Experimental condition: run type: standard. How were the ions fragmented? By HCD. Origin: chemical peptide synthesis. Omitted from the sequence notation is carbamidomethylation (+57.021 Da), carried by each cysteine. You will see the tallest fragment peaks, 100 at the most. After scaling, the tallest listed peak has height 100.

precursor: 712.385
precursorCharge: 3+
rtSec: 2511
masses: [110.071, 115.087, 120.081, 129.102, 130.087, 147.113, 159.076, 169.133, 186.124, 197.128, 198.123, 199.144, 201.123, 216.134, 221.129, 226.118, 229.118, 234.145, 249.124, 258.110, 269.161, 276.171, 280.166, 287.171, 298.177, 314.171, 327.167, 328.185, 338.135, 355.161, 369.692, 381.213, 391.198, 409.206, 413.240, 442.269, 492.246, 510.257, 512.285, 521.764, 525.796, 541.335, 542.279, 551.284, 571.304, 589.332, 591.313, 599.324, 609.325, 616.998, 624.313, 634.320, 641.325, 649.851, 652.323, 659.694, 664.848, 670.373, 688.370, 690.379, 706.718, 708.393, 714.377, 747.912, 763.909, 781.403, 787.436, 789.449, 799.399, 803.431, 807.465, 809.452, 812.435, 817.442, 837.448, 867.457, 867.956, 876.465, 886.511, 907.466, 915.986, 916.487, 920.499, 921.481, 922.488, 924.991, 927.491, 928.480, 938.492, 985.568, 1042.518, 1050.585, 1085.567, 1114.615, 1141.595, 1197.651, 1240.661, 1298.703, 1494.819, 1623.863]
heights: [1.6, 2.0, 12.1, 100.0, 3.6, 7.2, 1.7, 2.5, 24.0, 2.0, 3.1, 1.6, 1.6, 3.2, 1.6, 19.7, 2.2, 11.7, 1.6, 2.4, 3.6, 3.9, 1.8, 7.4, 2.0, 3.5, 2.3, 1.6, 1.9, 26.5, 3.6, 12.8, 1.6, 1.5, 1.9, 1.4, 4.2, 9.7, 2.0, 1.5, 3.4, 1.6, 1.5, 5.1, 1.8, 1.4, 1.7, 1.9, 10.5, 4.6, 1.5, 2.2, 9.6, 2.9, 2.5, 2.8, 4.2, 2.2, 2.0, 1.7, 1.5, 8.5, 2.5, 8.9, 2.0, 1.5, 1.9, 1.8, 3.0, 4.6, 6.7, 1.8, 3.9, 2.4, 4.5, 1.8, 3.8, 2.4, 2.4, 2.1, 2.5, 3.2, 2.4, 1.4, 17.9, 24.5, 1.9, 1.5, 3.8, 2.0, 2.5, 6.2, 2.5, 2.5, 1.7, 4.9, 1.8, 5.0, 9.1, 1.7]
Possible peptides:
* TGKPQEPVTFKDVVVEFSK	0.99
Modified residues: none
Chemical formula: C98H155N23O30
Bonds covered: 17 of 18
Order taken from the database: T1-G2
Fragment annotation: y1 at 147.113 | y2 at 234.145 | y3 at 381.213 | y4 at 510.257 | y5 at 609.325 | y6 at 708.393 | y7 at 807.465 | y8 at 922.488 | y9 at 1050.585 | y9²⁺ at 525.796 | y10 at 1197.651 | y10²⁺ at 599.324 | y11 at 1298.703 | y11²⁺ at 649.851 | y13 at 1494.819 | y13²⁺ at 747.912 | y14 at 1623.863 | y14²⁺ at 812.435 | y15²⁺ at 876.465 | y16²⁺ at 924.991 | y16³⁺ at 616.998 | y17³⁺ at 659.694 | b2 at 159.076 | b3 at 287.171 | b5 at 512.285 | b6 at 641.325 | b7²⁺ at 369.692 | b8 at 837.448 | b9 at 938.492 | b10 at 1085.567 | b12²⁺ at 664.848 | b13²⁺ at 714.377 | b14²⁺ at 763.909 | y1-H2O at 129.102 | y1-NH3 at 130.087 | y2-H2O at 216.134 | y4-H2O at 492.246 | y5-H2O at 591.313 | y6-H2O at 690.379 | y7-H2O at 789.449 | y14-H2O²⁺ at 803.431 | y15-H2O²⁺ at 867.457 | y15-NH3²⁺ at 867.956 | y16-H2O²⁺ at 915.986 | b3-H2O at 269.161 | a8 at 809.452 | internal PV-CO at 169.133 | internal GK at 186.124 | internal PV at 197.128 | internal PQ-CO at 198.123 | internal VV at 199.144 | internal VT at 201.123 | internal TF-CO at 221.129 | internal PQ at 226.118 | internal VE at 229.118 | internal TF at 249.124 | internal QE at 258.110 | internal FK at 276.171 | internal PVT-H2O at 280.166 | internal PVT at 298.177 | internal DVV at 314.171 | internal VVE at 328.185 | internal PQE at 355.161 | internal FKD at 391.198 | internal DVVV at 413.240 | internal KDVV at 442.269 | internal PQEPV at 551.284 | internal PVTFKD at 688.370 | imm(F) at 120.081 | y16-H2O²⁺ M+1 at 916.487